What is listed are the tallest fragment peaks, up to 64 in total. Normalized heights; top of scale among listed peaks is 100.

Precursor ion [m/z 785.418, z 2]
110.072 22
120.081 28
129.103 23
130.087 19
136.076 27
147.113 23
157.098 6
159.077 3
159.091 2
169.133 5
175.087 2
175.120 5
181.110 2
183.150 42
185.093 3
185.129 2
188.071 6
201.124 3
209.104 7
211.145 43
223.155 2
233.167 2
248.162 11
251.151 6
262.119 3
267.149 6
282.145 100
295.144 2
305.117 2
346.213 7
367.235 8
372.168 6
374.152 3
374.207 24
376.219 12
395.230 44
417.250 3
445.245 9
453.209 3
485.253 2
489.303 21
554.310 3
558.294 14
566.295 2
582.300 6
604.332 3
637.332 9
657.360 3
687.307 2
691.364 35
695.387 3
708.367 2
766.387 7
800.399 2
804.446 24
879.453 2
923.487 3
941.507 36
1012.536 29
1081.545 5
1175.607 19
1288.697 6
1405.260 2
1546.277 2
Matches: {"(fo)-GVPLYAHISDLAGTK": "90%"}
Modified residues: formylation on the N-terminus; Chemical formula: C71H112N18O22; Intensity explained: 85%; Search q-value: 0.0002; Neutral mass: 1568.821 Da
Peak identities: 282.145 (b3), 395.230 (b4), 211.145 (internal PL), 183.150 (internal PL-CO), 941.507 (y9), 691.364 (y7), 1012.536 (y10), 136.076 (imm(Y)), 804.446 (y8), 374.207 (internal PLY), 147.113 (y1), 129.103 (y1-H2O), 110.072 (imm(H)), 489.303 (y5), 130.087 (y1-NH3), 1175.607 (y11), 558.294 (b5), 376.219 (y4), 248.162 (y2), 445.245 (internal PLYA), 367.235 (a4), 766.387 (b7), 209.104 (internal AH), 372.168 (internal YAH), 582.300 (internal PLYAH), 157.098 (a2), 1288.697 (y12), 251.151 (internal HI), 453.209 (internal HISD), 159.077 (internal GT), 604.332 (y6), 695.387 (internal PLYAHI), 201.124 (internal IS), 185.093 (b2), 485.253 (internal LYAH), 185.129 (internal LA), 223.155 (internal HI-CO), 181.110 (internal AH-CO)

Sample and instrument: Sample origin: Sordaria macrospora. Sample conditions: material: mycelium, biotin affinity-enriched proteins; medium: Biomalt maize medium. Proteins were cut into peptides with trypsin. Analysis was carried out on Q Exactive HF. Multiply charged fragments may be listed at their singly charged m/z, since the data were charge-deconvoluted.